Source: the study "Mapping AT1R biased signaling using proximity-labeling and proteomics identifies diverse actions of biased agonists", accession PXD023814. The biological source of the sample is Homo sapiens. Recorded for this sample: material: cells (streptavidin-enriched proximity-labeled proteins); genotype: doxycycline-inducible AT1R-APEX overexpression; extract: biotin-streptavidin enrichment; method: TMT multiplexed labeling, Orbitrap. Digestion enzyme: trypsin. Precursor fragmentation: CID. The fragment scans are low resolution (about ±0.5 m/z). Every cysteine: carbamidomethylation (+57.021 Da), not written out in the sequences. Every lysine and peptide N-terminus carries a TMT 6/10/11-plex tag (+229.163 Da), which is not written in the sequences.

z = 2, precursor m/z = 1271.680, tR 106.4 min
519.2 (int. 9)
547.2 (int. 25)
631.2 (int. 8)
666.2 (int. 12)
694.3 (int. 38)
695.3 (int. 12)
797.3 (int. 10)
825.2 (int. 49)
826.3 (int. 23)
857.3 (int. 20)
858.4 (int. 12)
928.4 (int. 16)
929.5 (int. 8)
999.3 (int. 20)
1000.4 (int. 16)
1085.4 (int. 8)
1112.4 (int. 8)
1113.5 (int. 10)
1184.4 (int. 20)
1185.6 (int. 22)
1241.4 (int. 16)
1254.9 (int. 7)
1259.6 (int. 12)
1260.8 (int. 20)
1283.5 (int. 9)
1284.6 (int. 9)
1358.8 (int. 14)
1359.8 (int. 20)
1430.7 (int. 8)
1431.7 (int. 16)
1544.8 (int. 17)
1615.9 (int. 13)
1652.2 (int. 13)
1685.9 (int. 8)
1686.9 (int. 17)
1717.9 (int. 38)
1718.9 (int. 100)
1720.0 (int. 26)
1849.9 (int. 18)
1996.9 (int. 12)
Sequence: TSEFMPYVVFIAAPELETLR [firm]
PTMs: only the fixed ones
Elemental formula: C116[13C]4H185N24[15N]O33S
Matched intensity: 57%
Bonds covered: 11 of 19
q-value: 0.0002
Organism: Homo sapiens
Observed mass: 2541.345 Da
Residues whose order the peaks leave open: T1-E3, P6-Y7, P14-E15, L16-R20
Fragment annotation:
a(3): 519.2
b(3): 547.2
y(5): 631.2
a(4): 666.2
b(4): 694.3
b(4) M+1: 695.3
a(5): 797.3
b(5): 825.2
b(5) M+1: 826.3
y(7): 857.3
y(7) M+1: 858.4
y(8): 928.4
y(8) M+1: 929.5
y(9): 999.3
y(9) M+1: 1000.4
b(7): 1085.4
y(10): 1112.4
b(8): 1184.4
y(11): 1259.6
b(9): 1283.5
b(9) M+1: 1284.6
y(12): 1358.8
b(10): 1430.7
b(13): 1685.9
y(15): 1717.9
a(16): 1996.9